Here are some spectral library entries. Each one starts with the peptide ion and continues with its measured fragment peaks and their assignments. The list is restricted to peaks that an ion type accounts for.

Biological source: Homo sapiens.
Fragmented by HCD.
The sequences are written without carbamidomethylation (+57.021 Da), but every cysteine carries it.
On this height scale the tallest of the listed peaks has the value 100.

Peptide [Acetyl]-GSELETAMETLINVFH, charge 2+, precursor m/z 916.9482
102.056 21 imm(E)
104.053 3 imm(M)
110.072 14 imm(H)
120.081 10 imm(F)
156.077 42 y1
169.061 8 b2-H2O
187.072 12 b2
199.072 13 int SE-H2O
214.119 3 int NV
215.139 3 int TL
217.083 9 int SE
228.134 5 int IN
243.135 13 int EL
285.136 3 y2-H2O
288.120 3 a3
298.105 58 b3-H2O
303.146 35 y2
316.115 100 b3
326.172 10 int LET-H2O
327.206 3 int INV
341.219 3 int LIN
344.184 4 int LET
361.187 2 int NVF
401.202 9 a4
402.215 12 y3
429.200 64 b4
516.262 34 y4
558.242 21 b5
629.345 20 y5
641.277 29 b6-H2O
659.288 12 b6
712.318 46 b7-H2O
730.325 12 b7
742.429 4 y6
843.483 15 y7
972.511 10 y8
1103.557 20 y9
1174.595 18 y10
1275.641 14 y11
Est. probability: 0.99

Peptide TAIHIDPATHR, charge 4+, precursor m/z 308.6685
110.072 100 imm(H)
112.087 4 imm(R-NH3)
141.102 13 int PA-CO
145.097 38 a2
156.593 11 y2++
157.134 29 int AI-CO
158.092 5 y1-NH3
169.097 7 int PA
173.092 8 b2
175.119 55 y1
185.129 4 int AI
201.123 14 int ID-CO
207.116 8 y3++
213.087 4 int DP
223.155 31 int IH-CO
229.119 5 int ID
234.124 6 y4-NH3++
239.114 8 int TH
251.150 34 int IH
282.156 29 y5-H2O++
291.161 59 y5++
294.167 4 y2-H2O
295.151 4 y2-NH3
312.178 38 y2
316.167 15 y8+++
322.187 22 int AIH
348.675 6 y6++
366.177 48 int HID
395.215 6 y3-H2O
396.197 6 y3-NH3
413.226 89 y3
435.272 4 int AIHI
463.231 5 int HIDP
466.253 7 y4-H2O
473.746 13 y8++
479.261 23 int IHID
484.263 42 y4
563.304 6 y5-H2O
581.316 43 y5
696.342 13 y6
809.427 5 y7
Est. probability: 0.99